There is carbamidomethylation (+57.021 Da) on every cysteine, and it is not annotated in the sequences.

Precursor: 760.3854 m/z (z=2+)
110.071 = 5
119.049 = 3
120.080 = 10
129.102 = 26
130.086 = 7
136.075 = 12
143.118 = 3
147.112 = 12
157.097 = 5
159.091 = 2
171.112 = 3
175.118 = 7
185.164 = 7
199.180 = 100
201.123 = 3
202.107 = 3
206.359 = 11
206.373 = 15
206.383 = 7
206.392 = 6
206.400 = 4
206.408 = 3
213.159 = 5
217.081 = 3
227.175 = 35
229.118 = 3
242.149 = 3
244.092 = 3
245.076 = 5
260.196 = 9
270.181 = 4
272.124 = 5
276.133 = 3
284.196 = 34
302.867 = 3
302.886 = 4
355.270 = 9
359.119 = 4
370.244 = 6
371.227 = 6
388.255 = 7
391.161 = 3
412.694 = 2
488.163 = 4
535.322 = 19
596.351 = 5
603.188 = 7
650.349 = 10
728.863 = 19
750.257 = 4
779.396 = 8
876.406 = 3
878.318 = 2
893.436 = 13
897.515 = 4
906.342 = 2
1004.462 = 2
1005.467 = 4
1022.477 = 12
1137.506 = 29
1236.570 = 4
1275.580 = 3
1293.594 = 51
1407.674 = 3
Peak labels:
- y1, 147.11
- y2, 260.20
- y3, 388.26
- y4, 535.32
- y5, 650.35
- y6, 779.40
- y7, 893.44
- y8, 1022.48
- y9, 1137.51
- y10, 1236.57
- y11, 1293.59
- b2, 227.18
- b3, 284.20
- y1-H2O, 129.10
- y1-NH3, 130.09
- y3-H2O, 370.24
- y3-NH3, 371.23
- y7-NH3, 876.41
- y8-H2O, 1004.46
- y11-H2O, 1275.58
- a2, 199.18
- int IG-CO, 143.12
- int GV, 157.10
- int IG, 171.11
- int DE-CO, 217.08
- int QL, 242.15
- int EN, 244.09
- int DE, 245.08
- int IGV, 270.18
- int GVD, 272.12
- int FQ, 276.13
- int DEN, 359.12
- int DFQ, 391.16
- int DENE, 488.16
- imm. F, 120.08
Sequence: IIGVDENEDFQLK, 0.80; IIGVDENEDFQIK, 0.20
Observed mass: 1518.756 Da

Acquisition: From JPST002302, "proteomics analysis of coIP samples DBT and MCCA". The sample analysed here came from Mus musculus. The peptides come from proteins digested with trypsin. Precursors were fragmented using HCD; instrument: Q Exactive.